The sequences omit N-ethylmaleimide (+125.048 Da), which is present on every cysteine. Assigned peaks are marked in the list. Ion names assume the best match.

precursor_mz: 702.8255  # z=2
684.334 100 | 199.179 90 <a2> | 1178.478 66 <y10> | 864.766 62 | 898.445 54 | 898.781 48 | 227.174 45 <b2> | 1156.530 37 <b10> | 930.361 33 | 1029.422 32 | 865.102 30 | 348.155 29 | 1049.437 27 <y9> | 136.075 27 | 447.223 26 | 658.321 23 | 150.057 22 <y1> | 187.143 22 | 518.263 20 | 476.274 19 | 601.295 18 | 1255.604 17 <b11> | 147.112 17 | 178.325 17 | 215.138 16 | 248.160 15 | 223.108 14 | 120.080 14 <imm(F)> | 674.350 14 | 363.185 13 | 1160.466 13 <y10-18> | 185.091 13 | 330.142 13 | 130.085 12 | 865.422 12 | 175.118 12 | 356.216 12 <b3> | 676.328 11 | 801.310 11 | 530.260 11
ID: IIEFNDHTADVM
How sure: favoured, 75%
Could also be: none found

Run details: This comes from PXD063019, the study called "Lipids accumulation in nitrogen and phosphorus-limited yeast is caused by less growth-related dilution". Organisms in this study: Yarrowia lipolytica and Rhodotorula toruloides. Recorded for this sample: strain: IFO0880; material: cells; method: label-free data-dependent acquisition, Orbitrap Fusion Lumos. The proteins had been digested by trypsin. Fragmentation type: HCD.